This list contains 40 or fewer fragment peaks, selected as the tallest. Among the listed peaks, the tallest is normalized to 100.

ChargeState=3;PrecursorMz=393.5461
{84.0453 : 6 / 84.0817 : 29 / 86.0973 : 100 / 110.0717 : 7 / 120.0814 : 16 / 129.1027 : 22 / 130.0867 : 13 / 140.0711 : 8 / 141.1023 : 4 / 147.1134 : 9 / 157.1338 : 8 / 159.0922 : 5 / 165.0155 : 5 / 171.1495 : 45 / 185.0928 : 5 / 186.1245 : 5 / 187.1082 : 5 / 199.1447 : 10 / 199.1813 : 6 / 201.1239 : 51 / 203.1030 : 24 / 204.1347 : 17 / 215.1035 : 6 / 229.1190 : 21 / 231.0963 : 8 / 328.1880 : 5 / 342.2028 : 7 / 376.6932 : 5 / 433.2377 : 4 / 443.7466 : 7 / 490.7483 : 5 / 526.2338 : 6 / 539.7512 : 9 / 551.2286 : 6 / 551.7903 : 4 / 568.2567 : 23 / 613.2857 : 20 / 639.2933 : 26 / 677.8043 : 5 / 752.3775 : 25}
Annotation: 639.2933 y4; 752.3775 y5; 376.6932 y5++; 433.2377 y6++; 490.7483 y7++; 199.1447 b2; 171.1495 a2; 328.1880 VDL internal; 342.2028 DLL internal; 86.0973 immonium L/I; 159.0922 immonium W
ID: VVDLLYWRD
How sure: probable, 95%
Alternative assignments: none close
Molecular formula: C56H83N13O15; Precursor error: +2.8 ppm; Intensity explained: 40%; Backbone bonds with an ion: 4 of 8; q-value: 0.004; Source protein: Reticulon-4 (Rtn4, Q99P72); Location: 975-983; Taxon: Mus musculus; Cleavage: one end was not made by the enzyme; Order not shown by the fragments: Y6-D9

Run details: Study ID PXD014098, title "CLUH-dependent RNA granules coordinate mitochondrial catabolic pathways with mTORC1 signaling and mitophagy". This sample is of Mus musculus origin. Sample conditions: material: primary hepatocytes; genotype: liver-specific Cluh knockout. For digestion, trypsin was used. Instrument: Q Exactive (fragmentation by HCD).